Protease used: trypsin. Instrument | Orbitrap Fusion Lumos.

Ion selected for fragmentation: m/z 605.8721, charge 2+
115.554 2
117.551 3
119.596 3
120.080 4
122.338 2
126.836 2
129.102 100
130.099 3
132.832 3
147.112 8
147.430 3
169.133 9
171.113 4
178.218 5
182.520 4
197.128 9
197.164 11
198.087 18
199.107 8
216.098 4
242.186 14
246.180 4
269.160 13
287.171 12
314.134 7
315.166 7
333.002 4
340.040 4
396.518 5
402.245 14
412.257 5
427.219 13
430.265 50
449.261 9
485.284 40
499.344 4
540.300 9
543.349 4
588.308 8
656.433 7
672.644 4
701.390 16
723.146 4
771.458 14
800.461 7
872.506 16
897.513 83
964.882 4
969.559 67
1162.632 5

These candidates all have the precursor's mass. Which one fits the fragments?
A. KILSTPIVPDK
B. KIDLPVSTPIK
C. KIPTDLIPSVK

Pick C, KIPTDLIPSVK. b and y ions matched to peaks: 5 for A, 4 for B and 10 for C.

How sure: secure, 99%
Identified fragments:
129.102: y1-H2O+
147.112: y1+
242.186: b2+
246.180: y2+
314.134: PTD internal
412.257: y4-H2O+
427.219: IPTD internal
430.265: y4+
485.284: y9++
540.300: PTDLI internal
543.349: y5+
656.433: y6+
771.458: y7+
872.506: y8+
969.559: y9+
Likely also present: GTGVPVIADGGIR (2+), giving b3+ 216.098, b4+ 315.166, y4+ 402.245, y6+ 588.308, y7+ 701.390, y8+ 800.461, y9+ 897.513